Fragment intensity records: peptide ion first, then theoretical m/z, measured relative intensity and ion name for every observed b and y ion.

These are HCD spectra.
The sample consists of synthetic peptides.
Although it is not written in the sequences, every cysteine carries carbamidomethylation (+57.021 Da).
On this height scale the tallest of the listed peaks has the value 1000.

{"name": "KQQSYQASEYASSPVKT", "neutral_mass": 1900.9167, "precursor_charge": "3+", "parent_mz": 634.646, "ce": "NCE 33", "moz": [120.066,248.160,257.161,318.161,347.229,382.190,385.219,417.709,444.282,461.225,472.251,525.746,531.314,618.346,634.312,635.315,689.383,763.373,834.410,852.446,921.442,981.489,1050.485,1068.521,1139.558,1213.548], "ab": [126,907,138,71,71,273,289,243,1000,81,381,93,414,894,71,856,963,606,599,995,142,348,693,365,199,43], "ion": ["y1","y2","b2","b5^2","y3","b6^2","b3","b7^2","y4","b8^2","b4","b9^2","y5","y6","y12^2","b5","y7","b6","b7","y8","b8","y9","b9","y10","y11","b10"]}

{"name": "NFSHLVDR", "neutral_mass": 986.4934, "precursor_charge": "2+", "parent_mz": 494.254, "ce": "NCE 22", "moz": [175.119,262.119,290.146,320.182,349.151,363.698,389.214,437.233,502.298,599.294,639.357,698.362,726.389,813.389,873.458], "ab": [180,434,86,153,101,500,197,354,292,168,441,65,1000,163,12], "ion": ["y1","b2","y2","y5^2","b3","y6^2","y3","y7^2","y4","b5","y5","b6","y6","b7","y7"]}

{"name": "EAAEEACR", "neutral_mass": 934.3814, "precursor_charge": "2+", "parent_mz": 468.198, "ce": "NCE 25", "moz": [175.119,201.087,368.158,406.187,535.229,664.272,735.309], "ab": [134,567,214,777,1000,565,578], "ion": ["y1","b2","y6^2","y3","y4","y5","y6"]}

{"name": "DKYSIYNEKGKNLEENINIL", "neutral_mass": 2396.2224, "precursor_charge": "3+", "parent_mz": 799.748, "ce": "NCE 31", "moz": [132.102,244.129,245.186,407.193,494.225,607.309,770.372,777.402,841.923,884.415,906.444,963.466,1013.457,1020.008,1077.029,1133.571,1141.552], "ab": [227,542,538,515,207,303,191,99,282,167,353,886,125,465,1000,78,99], "ion": ["y1","b2","y2","b3","b4","b5","b6","b13^2","b14^2","b7","b15^2","b16^2","b8","b17^2","b18^2","b19^2","b9"]}

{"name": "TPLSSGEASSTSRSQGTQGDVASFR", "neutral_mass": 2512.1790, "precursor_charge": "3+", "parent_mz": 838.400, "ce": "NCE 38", "moz": [175.119,199.108,312.192,322.187,399.224,409.219,480.257,579.325,751.373,842.406,879.432,885.922,921.440,980.480,1014.472,1037.501,1057.989,1101.505,1158.047,1252.592], "ab": [525,598,148,142,106,109,174,1000,185,162,74,179,292,96,173,149,331,704,283,185], "ion": ["y1","b2","b3","y2","b4","y3","y4","y5","y7","y16^2","y8","y17^2","y18^2","y9","y20^2","y10","y21^2","y22^2","y23^2","y12"]}

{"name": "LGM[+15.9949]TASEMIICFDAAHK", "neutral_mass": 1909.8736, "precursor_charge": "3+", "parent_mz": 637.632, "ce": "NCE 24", "moz": [147.113,171.113,284.172,318.148,424.690,426.246,481.232,490.233,537.774,541.273,577.265,688.341,706.308,711.331,746.850,797.374,837.348,848.372,870.891,899.402,950.432,961.456,1074.540], "ab": [312,989,60,274,211,100,224,85,73,74,80,369,99,446,411,1000,335,645,405,842,269,558,89], "ion": ["y1","b2","y2","b3","y7^2","y4","y8^2","b5","y9^2","y5","b6","y6","b7","y12^2","y13^2","y14^2","b8","y7","y15^2","y16^2","b9","y8","y9"]}

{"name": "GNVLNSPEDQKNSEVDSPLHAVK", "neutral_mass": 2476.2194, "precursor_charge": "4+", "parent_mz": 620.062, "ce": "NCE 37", "moz": [147.113,172.072,246.181,251.154,271.140,284.184,317.218,332.711,376.227,384.224,433.740,454.277,483.274,567.361,585.299,591.312,631.650,648.333,660.660,664.414,712.381,751.446,776.410,811.394,833.923,866.473,898.445,946.971,965.541,990.487,1047.509,1094.584,1181.616,1295.659,1423.754], "ab": [102,1000,60,7,386,6,104,79,66,16,15,160,12,51,7,7,87,7,12,223,33,228,33,8,45,267,37,124,141,40,10,35,61,70,16], "ion": ["y1","b2","y2","y7^3","b3","y5^2","y3","y6^2","y7^2","b4","y8^2","y4","y9^2","y5","b6","y11^2","y17^3","y12^2","y18^3","y6","y13^2","y7","y14^2","b8","y15^2","y8","y16^2","y17^2","y9","y18^2","y19^2","y10","y11","y12","y13"]}

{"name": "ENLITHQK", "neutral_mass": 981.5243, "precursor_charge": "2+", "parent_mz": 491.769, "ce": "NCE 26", "moz": [147.113,244.093,275.171,357.177,370.227,412.230,427.248,470.261,513.278,626.362,739.446], "ab": [364,428,199,268,104,246,186,83,1000,747,386], "ion": ["y1","b2","y2","b3","y6^2","y3","y7^2","b4","y4","y5","y6"]}

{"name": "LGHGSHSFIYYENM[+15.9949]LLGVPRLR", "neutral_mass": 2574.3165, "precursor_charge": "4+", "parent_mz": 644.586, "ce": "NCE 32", "moz": [171.113,175.119,288.203,295.146,338.662,412.196,462.311,468.738,492.938,535.829,547.292,550.270,589.284,592.850,657.372,676.316,738.903,820.435,821.418,823.385,876.977,936.469], "ab": [312,583,113,241,453,671,81,378,70,115,85,149,190,396,458,314,801,1000,637,292,326,265], "ion": ["b2","y1","y2","b6^2","b7^2","b8^2","y8^2","b9^2","y12^3","y9^2","y13^3","b10^2","b6","y10^2","y11^2","b7","y12^2","y13^2","y21^3","b8","y14^2","b9"]}

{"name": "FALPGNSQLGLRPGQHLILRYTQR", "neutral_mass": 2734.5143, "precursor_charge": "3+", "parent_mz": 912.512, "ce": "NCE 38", "moz": [175.119,219.113,303.178,332.197,362.198,404.225,418.741,475.283,486.271,531.825,567.289,600.354,741.420,904.524,961.066,1025.095,1068.611,1125.633,1154.143,1202.670], "ab": [296,1000,33,42,14,31,13,14,12,20,94,42,199,41,25,23,46,180,51,260], "ion": ["y1","b2","y2","b3","y5^2","y3","y6^2","y7^2","b5","y8^2","y4","y9^2","y12^2","y15^2","y16^2","y17^2","y18^2","y19^2","y20^2","y21^2"]}